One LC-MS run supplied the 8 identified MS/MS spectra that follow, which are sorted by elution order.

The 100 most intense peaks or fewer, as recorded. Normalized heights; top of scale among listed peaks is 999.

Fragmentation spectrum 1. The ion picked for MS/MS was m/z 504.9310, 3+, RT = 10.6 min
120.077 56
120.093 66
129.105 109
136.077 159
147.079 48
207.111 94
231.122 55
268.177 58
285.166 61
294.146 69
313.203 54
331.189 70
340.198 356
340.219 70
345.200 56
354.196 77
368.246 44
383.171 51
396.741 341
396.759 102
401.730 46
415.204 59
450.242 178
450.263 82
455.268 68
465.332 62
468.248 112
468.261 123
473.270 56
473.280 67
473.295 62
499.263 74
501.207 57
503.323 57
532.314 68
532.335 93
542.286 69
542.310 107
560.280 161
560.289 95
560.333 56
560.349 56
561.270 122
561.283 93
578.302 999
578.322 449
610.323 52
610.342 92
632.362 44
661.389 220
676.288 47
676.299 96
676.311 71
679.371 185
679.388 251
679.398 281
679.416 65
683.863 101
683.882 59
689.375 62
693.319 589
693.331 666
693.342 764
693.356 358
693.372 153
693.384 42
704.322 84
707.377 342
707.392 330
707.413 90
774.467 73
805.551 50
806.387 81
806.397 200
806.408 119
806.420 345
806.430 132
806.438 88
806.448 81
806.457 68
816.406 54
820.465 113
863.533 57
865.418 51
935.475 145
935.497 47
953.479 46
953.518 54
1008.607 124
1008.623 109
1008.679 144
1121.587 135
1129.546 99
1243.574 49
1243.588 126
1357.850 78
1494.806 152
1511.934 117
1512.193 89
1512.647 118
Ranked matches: {"RKTSSFLDQRFQ": "99%"}
Chemical formula: C66H105N21O20 | Theoretical neutral mass: 1511.7845 Da | Species: Homo sapiens
Ions assigned: 147.079 is y1 | 294.146 is y2 | 450.242 is y3 | 578.302 is y4 | 693.331 is y5 | 806.420 is y6 | 953.479 is y7 | 473.280 is b4 | 707.377 is b6 | 354.196 is b6 2+ | 820.465 is b7 | 935.497 is b8 | 468.248 is b8 2+ | 610.323 is b10 2+ | 683.863 is b11 2+ | 560.289 is y4-H2O | 561.270 is y4-NH3 | 676.299 is y5-NH3 | 935.475 is y7-H2O | 268.177 is b2-NH3 | 368.246 is b3-H2O | 455.268 is b4-H2O | 542.310 is b5-H2O | 689.375 is b6-H2O | 401.730 is b7-H2O 2+ | 679.388 is a6 | 499.263 is precursor-NH3 3+

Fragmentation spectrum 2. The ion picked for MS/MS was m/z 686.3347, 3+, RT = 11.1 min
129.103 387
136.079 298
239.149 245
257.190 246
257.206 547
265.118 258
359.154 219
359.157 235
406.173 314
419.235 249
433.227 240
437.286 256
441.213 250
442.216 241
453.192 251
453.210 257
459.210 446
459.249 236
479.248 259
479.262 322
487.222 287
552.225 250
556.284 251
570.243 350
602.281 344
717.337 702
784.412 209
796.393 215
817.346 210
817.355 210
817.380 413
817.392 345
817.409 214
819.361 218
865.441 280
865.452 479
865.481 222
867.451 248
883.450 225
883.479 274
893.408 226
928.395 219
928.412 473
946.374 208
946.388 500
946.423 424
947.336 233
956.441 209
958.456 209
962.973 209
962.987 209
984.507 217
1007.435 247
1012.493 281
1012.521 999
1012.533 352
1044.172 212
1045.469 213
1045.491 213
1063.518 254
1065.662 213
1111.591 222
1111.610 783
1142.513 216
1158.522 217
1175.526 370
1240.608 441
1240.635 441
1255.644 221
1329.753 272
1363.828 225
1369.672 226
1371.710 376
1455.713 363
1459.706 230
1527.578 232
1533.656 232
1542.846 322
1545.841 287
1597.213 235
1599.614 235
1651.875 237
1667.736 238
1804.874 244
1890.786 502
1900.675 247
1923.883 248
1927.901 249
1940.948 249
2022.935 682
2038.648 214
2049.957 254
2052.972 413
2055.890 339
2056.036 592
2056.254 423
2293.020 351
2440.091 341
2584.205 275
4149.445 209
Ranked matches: {"KHLHYWFVESQKDPEN": "90%"}
Chemical formula: C95H133N25O27 | Theoretical neutral mass: 2055.9803 Da | Species: Homo sapiens
Ions assigned: 359.157 is y3 | 602.281 is y5 | 817.380 is y7 | 946.423 is y8 | 1045.469 is y9 | 865.452 is b6 | 433.227 is b6 2+ | 1012.521 is b7 | 1111.591 is b8 | 1240.635 is b9 | 1455.713 is b11 | 962.973 is b15 2+ | 928.395 is y8-H2O | 1175.526 is y10-NH3 | 956.441 is y15-NH3 2+ | 136.079 is Y immonium

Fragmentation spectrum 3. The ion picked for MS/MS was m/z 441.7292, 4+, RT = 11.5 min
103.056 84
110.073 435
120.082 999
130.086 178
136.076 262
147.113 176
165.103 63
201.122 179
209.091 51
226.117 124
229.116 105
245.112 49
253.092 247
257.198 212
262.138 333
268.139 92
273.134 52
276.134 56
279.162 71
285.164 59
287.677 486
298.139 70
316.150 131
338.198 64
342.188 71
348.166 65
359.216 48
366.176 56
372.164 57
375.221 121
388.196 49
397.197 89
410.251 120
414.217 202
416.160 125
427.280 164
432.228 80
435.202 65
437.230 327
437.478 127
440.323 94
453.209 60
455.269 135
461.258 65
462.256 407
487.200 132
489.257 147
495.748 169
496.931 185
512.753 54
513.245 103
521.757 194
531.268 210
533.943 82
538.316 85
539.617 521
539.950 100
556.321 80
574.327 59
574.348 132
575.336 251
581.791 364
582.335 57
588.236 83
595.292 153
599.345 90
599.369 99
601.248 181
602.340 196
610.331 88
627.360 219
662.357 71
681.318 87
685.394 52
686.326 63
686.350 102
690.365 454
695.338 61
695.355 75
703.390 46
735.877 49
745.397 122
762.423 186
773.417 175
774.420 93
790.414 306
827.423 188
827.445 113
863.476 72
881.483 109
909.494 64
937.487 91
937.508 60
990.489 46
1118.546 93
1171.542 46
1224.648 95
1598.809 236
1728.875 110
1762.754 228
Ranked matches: {"FQRGLTAYHDISLDK": "99%"}
Chemical formula: C79H122N22O24 | Theoretical neutral mass: 1762.9002 Da | Species: Homo sapiens
Ions assigned: 147.113 is y1 | 262.138 is y2 | 375.221 is y3 | 462.256 is y4 | 575.336 is y5 | 690.365 is y6 | 827.423 is y7 | 414.217 is y7 2+ | 990.489 is y8 | 495.748 is y8 2+ | 531.268 is y9 2+ | 581.791 is y10 2+ | 388.196 is y10 3+ | 496.931 is y13 3+ | 539.617 is y14 3+ | 276.134 is b2 | 489.257 is b4 | 602.340 is b5 | 703.390 is b6 | 937.487 is b8 | 595.292 is b10 2+ | 397.197 is b10 3+ | 695.355 is b12 2+ | 130.086 is y1-NH3 | 245.112 is y2-NH3 | 461.258 is a4 | 574.348 is a5 | 909.494 is a8 | 437.230 is precursor-H2O 4+ | 437.478 is precursor-NH3 4+ | 201.122 is IS internal | 229.116 is DI internal | 253.092 is HD internal | 298.139 is DIS-H2O internal | 316.150 is DIS internal | 342.188 is QRG internal | 366.176 is HDI internal | 372.164 is AYH internal | 453.209 is HDIS internal | 455.269 is QRGL internal | 110.073 is H immonium | 120.082 is F immonium | 136.076 is Y immonium | 539.950 is y14 3+ 13C

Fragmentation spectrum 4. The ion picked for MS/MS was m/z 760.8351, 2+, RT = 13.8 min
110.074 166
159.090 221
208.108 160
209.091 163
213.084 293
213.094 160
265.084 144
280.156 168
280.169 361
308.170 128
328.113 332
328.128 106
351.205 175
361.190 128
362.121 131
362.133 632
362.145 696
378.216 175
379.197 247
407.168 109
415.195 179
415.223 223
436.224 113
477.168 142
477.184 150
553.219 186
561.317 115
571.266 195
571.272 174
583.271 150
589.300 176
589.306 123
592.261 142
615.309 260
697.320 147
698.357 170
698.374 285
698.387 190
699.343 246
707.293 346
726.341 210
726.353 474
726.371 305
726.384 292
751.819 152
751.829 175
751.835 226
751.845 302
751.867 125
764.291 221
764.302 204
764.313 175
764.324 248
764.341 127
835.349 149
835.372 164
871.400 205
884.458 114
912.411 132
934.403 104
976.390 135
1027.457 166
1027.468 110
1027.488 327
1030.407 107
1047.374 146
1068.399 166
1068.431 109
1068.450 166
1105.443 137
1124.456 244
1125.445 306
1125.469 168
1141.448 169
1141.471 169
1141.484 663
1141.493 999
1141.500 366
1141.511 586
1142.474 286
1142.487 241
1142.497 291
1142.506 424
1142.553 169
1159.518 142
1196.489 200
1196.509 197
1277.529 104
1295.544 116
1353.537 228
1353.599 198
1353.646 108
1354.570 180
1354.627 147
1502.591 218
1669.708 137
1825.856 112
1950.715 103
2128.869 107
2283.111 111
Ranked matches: {"QPVAGPGHWNDPDM": "99%"}
Chemical formula: C66H93N19O21S | Theoretical neutral mass: 1519.6514 Da | Species: Homo sapiens
Ions assigned: 265.084 is y2 | 362.133 is y3 | 477.168 is y4 | 1068.431 is y9 | 1125.445 is y10 | 1196.489 is y11 | 1295.544 is y12 | 1159.518 is b11 | 477.184 is y8-H2O 2+ | 1277.529 is y12-H2O | 208.108 is b2-H2O | 209.091 is b2-NH3 | 378.216 is b4-H2O | 379.197 is b4-NH3 | 436.224 is b5-NH3 | 589.306 is b7-H2O | 726.371 is b8-H2O | 1027.468 is b10-NH3 | 1141.511 is b11-H2O | 571.266 is b11-H2O 2+ | 1353.599 is b13-H2O | 1354.570 is b13-NH3 | 751.829 is precursor-H2O 2+ | 328.113 is DPD internal | 553.219 is HWND internal | 592.261 is PGHWN internal | 707.293 is PGHWND internal | 110.074 is H immonium | 159.090 is W immonium

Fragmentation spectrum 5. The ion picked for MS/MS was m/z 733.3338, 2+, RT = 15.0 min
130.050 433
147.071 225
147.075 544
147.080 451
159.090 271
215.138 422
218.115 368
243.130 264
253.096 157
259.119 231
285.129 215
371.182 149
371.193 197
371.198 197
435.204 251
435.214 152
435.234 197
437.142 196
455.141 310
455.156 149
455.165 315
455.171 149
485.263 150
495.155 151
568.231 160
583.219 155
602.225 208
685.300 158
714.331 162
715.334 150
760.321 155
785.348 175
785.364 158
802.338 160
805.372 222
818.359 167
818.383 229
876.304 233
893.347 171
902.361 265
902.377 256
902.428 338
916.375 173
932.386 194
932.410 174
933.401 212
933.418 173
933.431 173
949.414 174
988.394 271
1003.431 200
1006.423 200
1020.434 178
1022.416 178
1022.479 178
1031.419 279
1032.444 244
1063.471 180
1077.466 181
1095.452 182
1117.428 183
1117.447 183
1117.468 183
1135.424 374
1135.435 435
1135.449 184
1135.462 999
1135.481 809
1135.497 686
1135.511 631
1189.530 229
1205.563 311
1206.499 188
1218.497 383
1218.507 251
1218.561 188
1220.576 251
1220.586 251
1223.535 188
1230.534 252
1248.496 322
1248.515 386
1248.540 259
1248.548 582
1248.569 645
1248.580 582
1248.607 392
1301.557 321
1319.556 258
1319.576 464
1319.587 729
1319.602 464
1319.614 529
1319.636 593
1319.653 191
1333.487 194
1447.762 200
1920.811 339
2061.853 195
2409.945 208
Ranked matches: {"LEQYFHDSDLAQ": "99%"}
Chemical formula: C65H92N16O23 | Theoretical neutral mass: 1464.6521 Da | Species: Homo sapiens
Ions assigned: 147.075 is y1 | 218.115 is y2 | 785.348 is y7 | 932.410 is y8 | 1095.452 is y9 | 1223.535 is y10 | 243.130 is b2 | 371.193 is b3 | 818.383 is b6 | 933.401 is b7 | 1020.434 is b8 | 1135.462 is b9 | 568.231 is b9 2+ | 1248.548 is b10 | 1319.587 is b11 | 130.050 is y1-NH3 | 1077.466 is y9-H2O | 1206.499 is y10-NH3 | 916.375 is b7-NH3 | 1003.431 is b8-NH3 | 1117.468 is b9-H2O | 1230.534 is b10-H2O | 1301.557 is b11-H2O | 215.138 is a2 | 933.418 is y8 13C

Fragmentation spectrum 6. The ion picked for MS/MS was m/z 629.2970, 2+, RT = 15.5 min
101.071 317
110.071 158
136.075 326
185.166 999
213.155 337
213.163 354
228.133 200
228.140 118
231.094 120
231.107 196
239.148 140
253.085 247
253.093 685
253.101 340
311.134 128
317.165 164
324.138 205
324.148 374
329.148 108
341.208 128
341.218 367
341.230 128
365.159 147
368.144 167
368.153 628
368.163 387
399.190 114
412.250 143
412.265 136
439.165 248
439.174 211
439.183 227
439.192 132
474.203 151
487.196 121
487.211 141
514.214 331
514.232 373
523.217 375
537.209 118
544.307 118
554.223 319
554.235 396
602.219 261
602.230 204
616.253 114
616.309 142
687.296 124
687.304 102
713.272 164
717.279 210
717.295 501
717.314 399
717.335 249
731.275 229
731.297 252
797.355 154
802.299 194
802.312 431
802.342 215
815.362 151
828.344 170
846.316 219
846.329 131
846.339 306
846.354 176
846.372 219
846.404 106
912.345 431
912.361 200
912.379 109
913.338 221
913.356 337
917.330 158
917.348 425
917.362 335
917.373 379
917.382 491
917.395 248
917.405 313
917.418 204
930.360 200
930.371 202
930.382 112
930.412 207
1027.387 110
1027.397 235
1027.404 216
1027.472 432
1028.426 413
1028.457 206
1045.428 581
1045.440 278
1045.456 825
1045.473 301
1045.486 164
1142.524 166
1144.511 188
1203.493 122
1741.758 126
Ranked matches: {"LVQAEYWHDP": "99%"}
Chemical formula: C59H80N14O17 | Theoretical neutral mass: 1256.5826 Da | Species: Homo sapiens
Ions assigned: 231.094 is y2 | 368.153 is y3 | 554.235 is y4 | 717.295 is y5 | 846.339 is y6 | 917.382 is y7 | 1045.440 is y8 | 523.217 is y8 2+ | 1144.511 is y9 | 213.163 is b2 | 341.218 is b3 | 412.250 is b4 | 1142.524 is b9 | 828.344 is y6-H2O | 1027.404 is y8-H2O | 1028.426 is y8-NH3 | 514.214 is y8-H2O 2+ | 185.166 is a2 | 439.174 is WHD internal | 487.211 is YWH internal | 602.230 is YWHD internal | 616.253 is EYWH internal | 101.071 is Q immonium | 110.071 is H immonium | 136.075 is Y immonium

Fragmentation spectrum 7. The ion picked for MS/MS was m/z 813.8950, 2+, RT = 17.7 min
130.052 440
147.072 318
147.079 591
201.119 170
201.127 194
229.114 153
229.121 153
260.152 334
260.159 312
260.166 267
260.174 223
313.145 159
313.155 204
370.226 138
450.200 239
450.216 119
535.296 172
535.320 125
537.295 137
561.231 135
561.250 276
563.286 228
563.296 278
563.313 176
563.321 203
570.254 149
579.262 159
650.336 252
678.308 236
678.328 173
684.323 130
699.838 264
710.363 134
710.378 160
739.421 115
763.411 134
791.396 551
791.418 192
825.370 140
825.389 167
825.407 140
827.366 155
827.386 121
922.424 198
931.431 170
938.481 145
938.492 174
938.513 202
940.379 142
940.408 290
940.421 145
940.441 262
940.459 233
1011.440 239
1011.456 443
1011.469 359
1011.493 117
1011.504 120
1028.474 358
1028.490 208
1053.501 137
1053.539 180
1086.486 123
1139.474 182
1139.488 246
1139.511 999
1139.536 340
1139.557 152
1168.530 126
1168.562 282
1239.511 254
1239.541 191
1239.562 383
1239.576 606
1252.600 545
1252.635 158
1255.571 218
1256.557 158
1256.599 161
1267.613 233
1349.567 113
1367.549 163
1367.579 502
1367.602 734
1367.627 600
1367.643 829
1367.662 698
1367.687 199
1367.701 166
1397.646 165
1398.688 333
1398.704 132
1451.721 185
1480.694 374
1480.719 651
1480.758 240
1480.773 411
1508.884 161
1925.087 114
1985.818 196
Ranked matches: {"VEPSQHIFDDAQLQ": "99%"}
Chemical formula: C71H107N19O25 | Theoretical neutral mass: 1625.7686 Da | Species: Homo sapiens
Ions assigned: 147.079 is y1 | 260.159 is y2 | 1398.688 is y12 | 699.838 is y12 2+ | 229.121 is b2 | 678.328 is b6 | 791.396 is b7 | 938.481 is b8 | 1053.501 is b9 | 1168.530 is b10 | 1239.562 is b11 | 1367.627 is b12 | 684.323 is b12 2+ | 1480.719 is b13 | 130.052 is y1-NH3 | 201.127 is a2 | 763.411 is a7 | 313.155 is PSQ internal | 563.296 is PSQHI internal | 710.363 is PSQHIF internal

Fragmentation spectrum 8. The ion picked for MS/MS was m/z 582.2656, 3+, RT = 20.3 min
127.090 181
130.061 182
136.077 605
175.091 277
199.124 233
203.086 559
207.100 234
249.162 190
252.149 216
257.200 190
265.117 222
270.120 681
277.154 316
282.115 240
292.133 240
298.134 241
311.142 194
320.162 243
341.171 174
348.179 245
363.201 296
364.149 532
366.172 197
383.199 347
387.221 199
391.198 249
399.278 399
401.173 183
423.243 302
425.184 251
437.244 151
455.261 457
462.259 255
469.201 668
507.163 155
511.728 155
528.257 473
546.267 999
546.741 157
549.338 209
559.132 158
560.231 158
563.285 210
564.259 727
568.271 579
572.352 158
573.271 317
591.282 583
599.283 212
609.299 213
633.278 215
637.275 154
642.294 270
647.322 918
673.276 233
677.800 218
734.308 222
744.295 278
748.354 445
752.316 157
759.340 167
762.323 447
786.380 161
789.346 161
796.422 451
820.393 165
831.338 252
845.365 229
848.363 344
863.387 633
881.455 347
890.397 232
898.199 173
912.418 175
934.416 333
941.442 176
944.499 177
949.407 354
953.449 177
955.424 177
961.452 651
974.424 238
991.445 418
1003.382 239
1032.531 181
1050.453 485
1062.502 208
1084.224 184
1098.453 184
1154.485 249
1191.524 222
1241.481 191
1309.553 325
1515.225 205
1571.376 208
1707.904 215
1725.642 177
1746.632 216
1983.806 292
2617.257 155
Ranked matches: {"GGIYAEYQDTTYINH": "99%"}
Chemical formula: C78H109N19O27 | Theoretical neutral mass: 1743.7740 Da | Species: Homo sapiens
Ions assigned: 270.120 is y2 | 383.199 is y3 | 546.267 is y4 | 647.322 is y5 | 748.354 is y6 | 863.387 is y7 | 991.445 is y8 | 677.800 is y11 2+ | 759.340 is y12 2+ | 391.198 is b4 | 591.282 is b6 | 1098.453 is b10 | 366.172 is y3-NH3 | 528.257 is y4-H2O | 845.365 is y7-H2O | 974.424 is y8-NH3 | 633.278 is y10-H2O 2+ | 573.271 is b6-H2O | 363.201 is a4 | 563.285 is a6 | 364.149 is YAE internal | 136.077 is Y immonium

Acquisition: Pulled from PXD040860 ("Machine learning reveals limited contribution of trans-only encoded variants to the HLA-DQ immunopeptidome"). Species sampled: Homo sapiens. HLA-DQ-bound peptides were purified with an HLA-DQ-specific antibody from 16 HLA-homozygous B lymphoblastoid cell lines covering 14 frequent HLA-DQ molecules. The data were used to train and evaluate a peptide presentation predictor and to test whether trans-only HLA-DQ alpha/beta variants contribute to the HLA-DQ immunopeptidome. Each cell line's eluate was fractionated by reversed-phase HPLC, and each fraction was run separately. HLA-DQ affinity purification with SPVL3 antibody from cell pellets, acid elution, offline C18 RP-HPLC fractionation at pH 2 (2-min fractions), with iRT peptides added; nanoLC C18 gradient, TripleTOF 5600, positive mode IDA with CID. Sample conditions: run type: fraction series; strain: IHW09004; material: HLA-homozygous B lymphoblastoid cells; medium: RPMI with 15% fetal bovine serum and sodium pyruvate; extract: HLA-DQ-bound peptides (SPVL3 antibody affinity eluate); fraction: RP-HPLC fraction 20. No protease step here; the peptides were measured undigested. MS/MS acquired on TripleTOF 5600.